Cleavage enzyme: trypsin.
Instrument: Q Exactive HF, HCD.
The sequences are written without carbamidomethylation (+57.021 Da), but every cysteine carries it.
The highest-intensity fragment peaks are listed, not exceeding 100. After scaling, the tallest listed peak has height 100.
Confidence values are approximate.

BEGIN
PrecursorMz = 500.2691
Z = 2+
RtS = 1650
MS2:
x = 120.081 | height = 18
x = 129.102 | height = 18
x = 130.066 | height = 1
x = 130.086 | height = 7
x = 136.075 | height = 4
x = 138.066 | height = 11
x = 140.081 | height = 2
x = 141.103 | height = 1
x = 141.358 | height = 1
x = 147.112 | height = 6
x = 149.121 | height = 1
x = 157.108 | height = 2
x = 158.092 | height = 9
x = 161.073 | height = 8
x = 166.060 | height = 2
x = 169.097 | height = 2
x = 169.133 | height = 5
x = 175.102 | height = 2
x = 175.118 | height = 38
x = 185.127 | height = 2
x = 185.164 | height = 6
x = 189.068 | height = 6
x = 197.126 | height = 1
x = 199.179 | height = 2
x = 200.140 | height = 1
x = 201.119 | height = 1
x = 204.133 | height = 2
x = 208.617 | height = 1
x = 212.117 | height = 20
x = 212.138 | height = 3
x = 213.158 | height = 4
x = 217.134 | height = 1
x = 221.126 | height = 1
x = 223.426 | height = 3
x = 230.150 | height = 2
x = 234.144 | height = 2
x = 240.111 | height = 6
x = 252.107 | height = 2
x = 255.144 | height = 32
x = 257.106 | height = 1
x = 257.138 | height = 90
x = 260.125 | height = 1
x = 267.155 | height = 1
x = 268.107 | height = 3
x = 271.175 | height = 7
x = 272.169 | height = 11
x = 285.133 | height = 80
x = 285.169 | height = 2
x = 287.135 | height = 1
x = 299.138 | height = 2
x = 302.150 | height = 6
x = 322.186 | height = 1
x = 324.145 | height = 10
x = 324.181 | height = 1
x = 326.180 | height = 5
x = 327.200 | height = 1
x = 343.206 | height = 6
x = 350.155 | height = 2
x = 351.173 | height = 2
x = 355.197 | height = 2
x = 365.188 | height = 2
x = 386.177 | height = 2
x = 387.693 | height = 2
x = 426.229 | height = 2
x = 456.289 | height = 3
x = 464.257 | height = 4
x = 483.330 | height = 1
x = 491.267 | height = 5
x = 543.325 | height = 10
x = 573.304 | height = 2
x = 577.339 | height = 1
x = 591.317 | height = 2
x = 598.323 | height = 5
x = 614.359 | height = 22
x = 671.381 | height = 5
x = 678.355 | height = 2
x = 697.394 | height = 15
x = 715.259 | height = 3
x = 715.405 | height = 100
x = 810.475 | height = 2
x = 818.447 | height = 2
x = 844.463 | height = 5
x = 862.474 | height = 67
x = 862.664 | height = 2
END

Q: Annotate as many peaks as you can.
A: 175.118 = y1, 272.169 = y2, 343.206 = y3, 456.289 = y4, 543.325 = y5, 614.359 = y6, 715.405 = y7, 862.474 = y8, 285.133 = b2, 386.177 = b3, 157.108 = y1-H2O, 158.092 = y1-NH3, 255.144 = y2-NH3, 326.180 = y3-NH3, 697.394 = y7-H2O, 844.463 = y8-H2O, 257.138 = a2, 491.267 = prec-H2O^2, 141.103 = int. AP-CO, 169.097 = int. AP, 185.127 = int. LA, 260.125 = int. TAS, 120.081 = imm F

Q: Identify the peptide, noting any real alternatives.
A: HFTASLAPR
Assignment confidence: confident, 99%
Alternative assignments: none found

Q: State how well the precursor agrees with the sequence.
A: m/z calculated: 500.2722. Resulting error: -6.1 ppm.

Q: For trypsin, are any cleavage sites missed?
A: Missed sites: 0.

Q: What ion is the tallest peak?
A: What appears at m/z 715.405 is y7, namely the last 7 residues (TASLAPR), charge 1+.